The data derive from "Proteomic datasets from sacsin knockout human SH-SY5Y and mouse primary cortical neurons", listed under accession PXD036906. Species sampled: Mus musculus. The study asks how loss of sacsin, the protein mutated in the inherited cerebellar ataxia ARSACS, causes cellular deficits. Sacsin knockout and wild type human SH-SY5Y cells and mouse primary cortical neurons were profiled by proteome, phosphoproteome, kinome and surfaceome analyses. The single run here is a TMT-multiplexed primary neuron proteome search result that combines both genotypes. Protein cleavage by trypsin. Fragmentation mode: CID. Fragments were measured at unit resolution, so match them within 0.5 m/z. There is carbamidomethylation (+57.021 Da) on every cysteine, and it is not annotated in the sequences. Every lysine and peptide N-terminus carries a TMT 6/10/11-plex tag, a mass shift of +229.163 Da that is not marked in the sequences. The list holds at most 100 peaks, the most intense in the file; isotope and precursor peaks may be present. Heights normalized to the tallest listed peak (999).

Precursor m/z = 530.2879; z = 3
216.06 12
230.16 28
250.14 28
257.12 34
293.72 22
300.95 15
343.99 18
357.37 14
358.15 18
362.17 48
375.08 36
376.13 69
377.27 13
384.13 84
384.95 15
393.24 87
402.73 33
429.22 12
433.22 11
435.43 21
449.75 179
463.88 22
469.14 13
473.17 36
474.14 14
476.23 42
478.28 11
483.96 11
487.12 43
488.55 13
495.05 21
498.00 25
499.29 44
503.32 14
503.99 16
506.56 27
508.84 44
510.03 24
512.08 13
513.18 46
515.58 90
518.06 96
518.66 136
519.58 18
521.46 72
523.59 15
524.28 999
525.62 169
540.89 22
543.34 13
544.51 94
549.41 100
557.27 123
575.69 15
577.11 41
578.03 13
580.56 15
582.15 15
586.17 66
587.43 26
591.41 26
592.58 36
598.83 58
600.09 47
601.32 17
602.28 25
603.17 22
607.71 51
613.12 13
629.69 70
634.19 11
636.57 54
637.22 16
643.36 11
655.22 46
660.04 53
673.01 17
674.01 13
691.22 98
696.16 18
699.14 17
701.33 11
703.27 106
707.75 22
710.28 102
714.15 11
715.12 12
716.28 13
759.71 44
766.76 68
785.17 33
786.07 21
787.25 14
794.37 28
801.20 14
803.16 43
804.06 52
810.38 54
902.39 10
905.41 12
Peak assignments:
375.08  y3
476.23  y4
691.22  y6
402.73  y7++
393.24  b6++
449.75  b7++
557.27  b9++
384.13  b6-H2O++
515.58  y10-H2O++ or y10-NH3++
Likeliest peptide: QPSATALNTTAER
P(correct): 99%
Formula: C63[13C]4H114N19[15N]O24
Precursor mass error: -0.0 ppm
Backbone bonds with an ion: 4 of 12
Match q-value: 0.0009
From protein: G protein-regulated inducer of neurite outgrowth 3 (Gprin3, Q8BWS5)
Protein positions: 240-252
Organism: Mus musculus
Precursor neutral mass: 1587.842 Da